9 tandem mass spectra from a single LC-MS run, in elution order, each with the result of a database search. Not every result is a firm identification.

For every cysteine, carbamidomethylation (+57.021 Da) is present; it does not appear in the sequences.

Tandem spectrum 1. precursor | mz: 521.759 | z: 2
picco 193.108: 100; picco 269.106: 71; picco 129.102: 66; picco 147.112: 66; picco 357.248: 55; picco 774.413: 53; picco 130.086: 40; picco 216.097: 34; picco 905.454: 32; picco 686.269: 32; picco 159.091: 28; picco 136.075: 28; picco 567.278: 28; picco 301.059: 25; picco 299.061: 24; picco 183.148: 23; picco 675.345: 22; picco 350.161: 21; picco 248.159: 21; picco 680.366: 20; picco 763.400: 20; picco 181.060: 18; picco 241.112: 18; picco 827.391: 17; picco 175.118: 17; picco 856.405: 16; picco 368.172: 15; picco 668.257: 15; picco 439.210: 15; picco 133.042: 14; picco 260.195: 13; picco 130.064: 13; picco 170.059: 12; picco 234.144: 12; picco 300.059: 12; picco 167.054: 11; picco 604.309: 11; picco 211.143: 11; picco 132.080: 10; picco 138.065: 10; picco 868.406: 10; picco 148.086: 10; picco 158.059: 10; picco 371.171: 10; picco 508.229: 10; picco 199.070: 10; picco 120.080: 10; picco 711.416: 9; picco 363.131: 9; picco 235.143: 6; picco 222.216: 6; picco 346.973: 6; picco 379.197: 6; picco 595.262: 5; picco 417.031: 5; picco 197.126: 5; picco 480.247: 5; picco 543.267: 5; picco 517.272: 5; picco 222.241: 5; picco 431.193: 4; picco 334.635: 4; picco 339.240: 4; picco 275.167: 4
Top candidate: HMVASCPLK - 0.99
Modifications: only the fixed ones; Monoisotopic mass: 1041.5100 Da
Fragment annotation: 129.102: y1-H2O+ | 130.086: y1-NH3+ | 133.042: C(cam) immonium | 147.112: y1+ | 183.148: internal PL-CO | 211.143: internal PL | 241.112: a2+ | 260.195: y2+ | 269.106: b2+ | 334.635: b6-H2O++ | 339.240: y3-H2O+ | 350.161: b3-H2O+ | 357.248: y3+ | 368.172: b3+ | 371.171: internal CPL | 379.197: y7-NH3++ | 439.210: b4+ | 508.229: b5-H2O+ | 517.272: y4+ | 604.309: y5+ | 668.257: b6-H2O+ | 675.345: y6+ | 686.269: b6+ | 774.413: y7+ | 905.454: y8+

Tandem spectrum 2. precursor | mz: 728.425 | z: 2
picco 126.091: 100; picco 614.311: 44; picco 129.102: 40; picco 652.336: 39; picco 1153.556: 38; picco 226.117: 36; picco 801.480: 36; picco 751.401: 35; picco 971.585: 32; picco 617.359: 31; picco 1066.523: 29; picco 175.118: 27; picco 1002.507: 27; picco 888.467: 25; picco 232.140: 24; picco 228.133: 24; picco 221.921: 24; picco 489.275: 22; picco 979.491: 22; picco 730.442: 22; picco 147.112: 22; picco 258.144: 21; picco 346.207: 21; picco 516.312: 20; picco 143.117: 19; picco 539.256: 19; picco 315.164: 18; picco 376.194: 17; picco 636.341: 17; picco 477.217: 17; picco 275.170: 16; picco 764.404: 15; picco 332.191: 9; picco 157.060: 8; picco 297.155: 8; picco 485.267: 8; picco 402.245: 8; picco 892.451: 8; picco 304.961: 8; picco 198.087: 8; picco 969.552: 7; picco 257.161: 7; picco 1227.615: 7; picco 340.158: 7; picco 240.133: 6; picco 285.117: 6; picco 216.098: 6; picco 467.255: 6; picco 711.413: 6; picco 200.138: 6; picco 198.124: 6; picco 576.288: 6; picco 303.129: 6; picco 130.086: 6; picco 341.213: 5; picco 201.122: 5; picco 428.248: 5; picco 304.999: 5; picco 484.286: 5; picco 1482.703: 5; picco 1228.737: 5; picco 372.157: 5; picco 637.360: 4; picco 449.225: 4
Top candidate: APGEKLGISIRGGAK as its M+2 isotope - 0.70
Fragment annotation: 129.102: y1-H2O+ | 130.086: y1-NH3+ | 147.112: y1+ | 198.124: a3+ | 200.138: y2-H2O+ | 201.122: y2-NH3+ | 226.117: b3+ | 257.161: y3-H2O+ | 258.144: y3-NH3+ | 275.170: y3+ | 315.164: y4-NH3+ | 332.191: y4+ | 428.248: internal GEKL | 971.585: y10+ | 1228.737: y12+

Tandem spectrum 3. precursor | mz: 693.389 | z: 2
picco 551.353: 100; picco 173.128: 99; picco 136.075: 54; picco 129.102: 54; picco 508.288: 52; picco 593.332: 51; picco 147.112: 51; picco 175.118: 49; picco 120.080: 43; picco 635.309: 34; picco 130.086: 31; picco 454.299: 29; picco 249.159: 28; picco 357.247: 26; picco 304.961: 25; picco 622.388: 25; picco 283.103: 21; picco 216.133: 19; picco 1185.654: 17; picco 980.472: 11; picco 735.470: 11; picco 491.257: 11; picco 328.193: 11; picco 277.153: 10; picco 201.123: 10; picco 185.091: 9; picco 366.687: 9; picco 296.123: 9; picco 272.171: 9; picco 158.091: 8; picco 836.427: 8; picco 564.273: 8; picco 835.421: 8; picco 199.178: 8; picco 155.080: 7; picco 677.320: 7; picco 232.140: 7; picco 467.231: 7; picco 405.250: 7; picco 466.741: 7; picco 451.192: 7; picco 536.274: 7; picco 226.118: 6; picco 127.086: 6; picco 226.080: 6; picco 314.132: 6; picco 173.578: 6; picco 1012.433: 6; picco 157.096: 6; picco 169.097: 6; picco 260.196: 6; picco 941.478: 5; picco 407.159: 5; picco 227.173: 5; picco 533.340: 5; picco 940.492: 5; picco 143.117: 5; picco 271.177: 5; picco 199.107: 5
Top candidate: SLPSEHLAPPPLK - 0.99
Modifications: none; Monoisotopic mass: 1384.7715 Da
Fragment annotation: 129.102: y1-H2O+ | 130.086: y1-NH3+ | 147.112: y1+ | 157.096: internal PS-CO | 169.097: internal AP | 173.128: a2+ | 185.091: internal PS | 201.123: b2+ | 260.196: y2+ | 296.123: internal PSE-H2O | 314.132: internal PSE | 357.247: y3+ | 405.250: internal PPPL | 451.192: internal PSEH | 454.299: y4+ | 466.741: b9++ | 551.353: y5+ | 564.273: internal PSEHL | 593.332: y11++ | 622.388: y6+ | 635.309: internal PSEHLA | 735.470: y7+ | 835.421: b8+ | 836.427: b8+ isotope | 1185.654: y11+

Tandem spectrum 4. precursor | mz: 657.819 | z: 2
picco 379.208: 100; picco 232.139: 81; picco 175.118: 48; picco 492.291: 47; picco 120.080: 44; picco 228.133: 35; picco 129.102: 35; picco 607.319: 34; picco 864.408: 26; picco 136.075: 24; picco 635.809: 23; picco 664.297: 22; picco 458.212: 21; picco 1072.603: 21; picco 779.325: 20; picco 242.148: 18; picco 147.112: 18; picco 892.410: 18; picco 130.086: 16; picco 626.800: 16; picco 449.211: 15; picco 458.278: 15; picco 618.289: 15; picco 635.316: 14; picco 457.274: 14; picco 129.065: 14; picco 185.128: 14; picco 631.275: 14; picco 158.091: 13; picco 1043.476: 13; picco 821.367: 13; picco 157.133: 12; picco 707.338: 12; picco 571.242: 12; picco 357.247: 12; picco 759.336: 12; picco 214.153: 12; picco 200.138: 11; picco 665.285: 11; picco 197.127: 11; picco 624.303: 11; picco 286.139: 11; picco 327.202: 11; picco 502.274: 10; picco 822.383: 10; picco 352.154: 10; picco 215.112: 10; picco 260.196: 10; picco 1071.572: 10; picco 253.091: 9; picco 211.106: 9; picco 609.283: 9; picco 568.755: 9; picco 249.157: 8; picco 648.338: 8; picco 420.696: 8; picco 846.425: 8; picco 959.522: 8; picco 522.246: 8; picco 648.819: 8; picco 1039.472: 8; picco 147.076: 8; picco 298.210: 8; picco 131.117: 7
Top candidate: VQQTVQDLFGR and an aluminium ion in place of three protons (+23.958 Da), position not fixed by the fragments - 0.90
Fragment annotation: 120.080: F immonium | 158.091: y1-NH3+ | 175.118: y1+ | 200.138: a2+ | 211.106: b2-NH3+ | 215.112: y2-NH3+ | 228.133: b2+ | 232.139: y2+ | 379.208: y3+ | 420.696: y7-H2O++ | 492.291: y4+ | 631.275: y5+ | 648.819: precursor-H2O++ | 759.336: y6+

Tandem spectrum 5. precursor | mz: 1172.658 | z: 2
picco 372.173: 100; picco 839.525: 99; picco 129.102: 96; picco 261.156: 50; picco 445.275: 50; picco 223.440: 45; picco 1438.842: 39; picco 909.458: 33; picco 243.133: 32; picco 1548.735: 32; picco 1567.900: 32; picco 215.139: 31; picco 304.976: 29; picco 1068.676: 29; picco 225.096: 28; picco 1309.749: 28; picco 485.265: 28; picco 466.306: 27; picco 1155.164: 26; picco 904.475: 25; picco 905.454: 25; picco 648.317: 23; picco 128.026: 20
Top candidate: ELELYKEELQTKPALLAINK as its M+1 isotope - 0.99
Modifications: none; Monoisotopic mass: 2342.3097 Da
Fragment annotation: 129.102: y1-H2O+ | 215.139: a2+ | 243.133: b2+ | 261.156: y2+ | 372.173: b3+ | 445.275: y4+ | 485.265: b4+ | 648.317: b5+ | 839.525: y8+ | 905.454: b7+ | 1068.676: y10+ | 1438.842: y13+ | 1567.900: y14+

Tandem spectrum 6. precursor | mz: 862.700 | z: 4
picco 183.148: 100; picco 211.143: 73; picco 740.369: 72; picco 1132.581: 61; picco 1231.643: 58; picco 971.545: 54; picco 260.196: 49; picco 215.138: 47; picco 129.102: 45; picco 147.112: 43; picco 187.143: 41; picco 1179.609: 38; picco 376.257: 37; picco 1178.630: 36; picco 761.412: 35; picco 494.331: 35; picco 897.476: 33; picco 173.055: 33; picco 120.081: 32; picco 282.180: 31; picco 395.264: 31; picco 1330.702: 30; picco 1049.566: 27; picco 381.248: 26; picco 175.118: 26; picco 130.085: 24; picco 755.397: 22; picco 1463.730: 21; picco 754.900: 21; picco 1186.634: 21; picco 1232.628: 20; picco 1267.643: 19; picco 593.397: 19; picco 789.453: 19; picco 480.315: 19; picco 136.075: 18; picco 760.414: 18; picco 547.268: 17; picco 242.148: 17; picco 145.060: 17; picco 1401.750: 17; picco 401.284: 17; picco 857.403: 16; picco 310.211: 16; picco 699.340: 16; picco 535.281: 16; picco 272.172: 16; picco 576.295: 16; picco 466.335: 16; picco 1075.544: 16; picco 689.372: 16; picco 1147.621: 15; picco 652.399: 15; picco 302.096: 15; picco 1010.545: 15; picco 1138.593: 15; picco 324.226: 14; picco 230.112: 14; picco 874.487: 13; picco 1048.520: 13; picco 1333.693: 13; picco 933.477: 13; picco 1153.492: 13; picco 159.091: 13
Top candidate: DGEPIVTQLHPGPIIVHDGHFSQPLGSTDLLR as its M+2 isotope - 0.90
Modifications: none; Monoisotopic mass: 3444.7790 Da
Fragment annotation: 120.081: F immonium | 145.060: a2+ | 173.055: b2+ | 175.118: y1+ | 302.096: b3+ | 401.284: y3+ | 755.397: y14-H2O++ | 761.412: y7+ | 874.487: y8+ | 971.545: y9+ | 1048.520: b20-NH3++ | 1178.630: y22++ | 1186.634: y11+ | 1333.693: y12+

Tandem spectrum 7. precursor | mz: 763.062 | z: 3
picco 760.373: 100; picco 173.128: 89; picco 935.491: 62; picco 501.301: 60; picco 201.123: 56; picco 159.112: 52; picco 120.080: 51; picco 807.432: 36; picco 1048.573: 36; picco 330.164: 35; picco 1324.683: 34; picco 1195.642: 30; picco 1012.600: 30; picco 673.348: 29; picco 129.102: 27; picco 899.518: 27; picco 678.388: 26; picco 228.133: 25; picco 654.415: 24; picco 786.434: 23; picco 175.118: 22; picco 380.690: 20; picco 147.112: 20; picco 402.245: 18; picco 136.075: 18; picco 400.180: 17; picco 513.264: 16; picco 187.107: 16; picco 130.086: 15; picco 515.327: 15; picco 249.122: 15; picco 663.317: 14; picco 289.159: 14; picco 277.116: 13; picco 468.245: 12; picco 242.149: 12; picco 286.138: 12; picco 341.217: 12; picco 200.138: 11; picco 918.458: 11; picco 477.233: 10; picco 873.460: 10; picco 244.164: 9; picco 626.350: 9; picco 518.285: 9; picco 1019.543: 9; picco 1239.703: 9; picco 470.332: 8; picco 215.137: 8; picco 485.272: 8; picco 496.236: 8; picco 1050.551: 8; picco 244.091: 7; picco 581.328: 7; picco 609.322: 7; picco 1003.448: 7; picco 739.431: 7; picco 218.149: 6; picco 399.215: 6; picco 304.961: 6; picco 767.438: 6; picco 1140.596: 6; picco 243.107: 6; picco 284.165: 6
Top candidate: SVFDNLENKVDSFHPSPLIK as its M+1 isotope - 0.75
Fragment annotation: 120.080: F immonium | 129.102: y1-H2O+ | 130.086: y1-NH3+ | 147.112: y1+ | 159.112: a2+ | 187.107: b2+ | 470.332: y4+ | 654.415: y6+ | 1140.596: y10+

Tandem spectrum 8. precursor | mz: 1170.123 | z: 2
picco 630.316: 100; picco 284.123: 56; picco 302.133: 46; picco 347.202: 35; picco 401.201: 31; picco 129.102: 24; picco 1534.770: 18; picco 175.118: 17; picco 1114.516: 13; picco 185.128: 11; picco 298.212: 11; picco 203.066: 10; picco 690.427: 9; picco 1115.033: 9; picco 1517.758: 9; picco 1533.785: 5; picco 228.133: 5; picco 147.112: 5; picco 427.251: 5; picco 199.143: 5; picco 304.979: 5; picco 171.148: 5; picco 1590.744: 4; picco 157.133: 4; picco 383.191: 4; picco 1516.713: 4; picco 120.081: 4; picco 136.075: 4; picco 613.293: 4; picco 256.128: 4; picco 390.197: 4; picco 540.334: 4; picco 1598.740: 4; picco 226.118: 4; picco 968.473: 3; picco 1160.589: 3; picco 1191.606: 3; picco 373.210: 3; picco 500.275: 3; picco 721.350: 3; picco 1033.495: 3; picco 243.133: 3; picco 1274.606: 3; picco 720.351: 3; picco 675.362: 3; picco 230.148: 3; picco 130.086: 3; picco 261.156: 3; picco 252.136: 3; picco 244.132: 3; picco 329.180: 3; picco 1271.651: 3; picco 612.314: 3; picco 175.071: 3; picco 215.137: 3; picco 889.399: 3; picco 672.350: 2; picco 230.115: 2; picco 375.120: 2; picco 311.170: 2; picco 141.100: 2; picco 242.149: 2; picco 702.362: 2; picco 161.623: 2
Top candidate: ALIEFTKPFVEEVISDKENK as its M+3 isotope - 0.90
Modifications: none; Monoisotopic mass: 2335.2311 Da
Fragment annotation: 120.081: F immonium | 129.102: y1-H2O+ | 130.086: y1-NH3+ | 147.112: y1+ | 157.133: a2+ | 185.128: b2+ | 244.132: y2-NH3+ | 261.156: y2+ | 298.212: b3+ | 390.197: y3+ | 427.251: b4+ | 500.275: y4-H2O+ | 675.362: b6+ | 720.351: y6+ | 721.350: y6+ isotope | 1271.651: y11-H2O+ | 1533.785: y13+

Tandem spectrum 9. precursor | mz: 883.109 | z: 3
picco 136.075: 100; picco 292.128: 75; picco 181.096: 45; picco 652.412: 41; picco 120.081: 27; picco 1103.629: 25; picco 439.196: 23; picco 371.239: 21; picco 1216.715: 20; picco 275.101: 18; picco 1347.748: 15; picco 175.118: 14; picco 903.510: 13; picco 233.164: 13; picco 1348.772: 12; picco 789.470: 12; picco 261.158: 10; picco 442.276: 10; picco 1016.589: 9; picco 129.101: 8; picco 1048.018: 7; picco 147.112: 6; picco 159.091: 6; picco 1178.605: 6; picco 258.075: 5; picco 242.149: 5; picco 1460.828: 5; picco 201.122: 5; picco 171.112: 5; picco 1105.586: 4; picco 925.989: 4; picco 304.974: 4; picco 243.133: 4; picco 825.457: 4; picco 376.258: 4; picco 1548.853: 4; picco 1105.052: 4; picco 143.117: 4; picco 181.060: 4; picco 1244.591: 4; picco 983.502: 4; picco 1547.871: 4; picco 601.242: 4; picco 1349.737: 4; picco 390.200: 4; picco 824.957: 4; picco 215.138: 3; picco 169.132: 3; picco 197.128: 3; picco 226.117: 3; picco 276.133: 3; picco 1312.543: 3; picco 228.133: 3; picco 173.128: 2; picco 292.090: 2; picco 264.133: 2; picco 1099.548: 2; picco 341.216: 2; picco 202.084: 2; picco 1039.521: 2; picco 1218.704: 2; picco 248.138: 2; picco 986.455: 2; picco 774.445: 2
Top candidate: YQFLEDSDTSLMLSLNHPLAPVR as its M+1 isotope - 0.99
Modifications: none; Monoisotopic mass: 2645.3159 Da
Fragment annotation: 120.081: F immonium | 136.075: Y immonium | 169.132: internal PV-CO | 173.128: internal SL-CO | 175.118: y1+ | 197.128: internal PV | 201.122: internal SL | 215.138: internal LE-CO | 228.133: internal LN | 233.164: internal FL-CO | 243.133: internal LE | 248.138: internal QF-CO | 261.158: internal FL | 264.133: a2+ | 275.101: b2-NH3+ | 276.133: internal QF | 292.128: b2+ | 371.239: y3+ | 390.200: internal FLE | 439.196: b3+ | 442.276: y4+ | 652.412: y6+ | 774.445: y14++ | 789.470: y7+ | 824.957: y15++ | 825.457: y15++ isotope | 903.510: y8+ | 925.989: y17++ | 983.502: y18++ | 1016.589: y9+ | 1039.521: y19-NH3++ | 1048.018: y19++ | 1103.629: y10+ | 1216.715: y11+ | 1347.748: y12+ | 1460.828: y13+ | 1547.871: y14+

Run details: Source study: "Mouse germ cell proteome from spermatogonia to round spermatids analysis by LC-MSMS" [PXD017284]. Organism: Mus musculus. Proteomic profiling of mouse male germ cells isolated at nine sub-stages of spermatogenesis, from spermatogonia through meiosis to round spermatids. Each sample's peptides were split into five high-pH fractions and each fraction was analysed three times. Experimental condition: material: male germ cells; fraction: fraction 3. Protease: trypsin. The measurements used Q Exactive HF as the mass spectrometer and HCD for fragmentation.